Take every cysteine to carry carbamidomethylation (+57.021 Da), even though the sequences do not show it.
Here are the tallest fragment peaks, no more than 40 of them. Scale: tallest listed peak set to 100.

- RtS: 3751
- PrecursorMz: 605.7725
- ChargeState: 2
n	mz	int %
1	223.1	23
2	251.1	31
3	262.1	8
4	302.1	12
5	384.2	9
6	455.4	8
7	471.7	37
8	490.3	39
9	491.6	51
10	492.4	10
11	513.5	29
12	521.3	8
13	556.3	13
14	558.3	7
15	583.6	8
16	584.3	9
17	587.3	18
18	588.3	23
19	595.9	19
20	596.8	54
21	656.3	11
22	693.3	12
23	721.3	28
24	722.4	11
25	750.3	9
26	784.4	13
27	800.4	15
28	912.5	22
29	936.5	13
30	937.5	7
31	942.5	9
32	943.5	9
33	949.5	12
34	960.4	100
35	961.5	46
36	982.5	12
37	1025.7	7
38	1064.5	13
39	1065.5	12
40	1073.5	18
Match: HICFYPMDK (99%)
Mods: only the fixed ones; Elemental formula: C55H79N13O14S2; Monoisotopic mass: 1209.5311 Da; Intensity explained: 57%; Backbone bonds with an ion: 7 of 8; Source protein: Coproheme decarboxylase (chdC, A0A7W0BZF9); Position in protein: 140-148; Protein's organism: Thermaerobacillus caldiproteolyticus
Peak labels: a2 (223.1), b2 (251.1), y2 (262.1), y7-H2O^2 (471.7), y4 (490.3), b4 (558.3), p-H2O^2 (596.8), a5 (693.3), b5 (721.3), b5 iso1 (722.4), y6 (800.4), b7 (949.5), y7 (960.4), y7 iso1 (961.5), b8 (1064.5), y8 (1073.5)

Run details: The analysed material came from Thermaerobacillus caldiproteolyticus. Experimental condition: strain: 1A02591; material: culture supernatant (secretome); medium: casein medium (0.3% casein, 0.2% yeast extract, artificial seawater, pH 7.5); time: 12 h growth at 55°C; extract: TCA/acetone precipitated proteins, trypsin digest; genome: JAEILW000000000. Digestion protease: trypsin. Acquisition details: instrument LTQ Orbitrap Elite, fragmentation CID. Fragment m/z values are accurate only to about 0.5.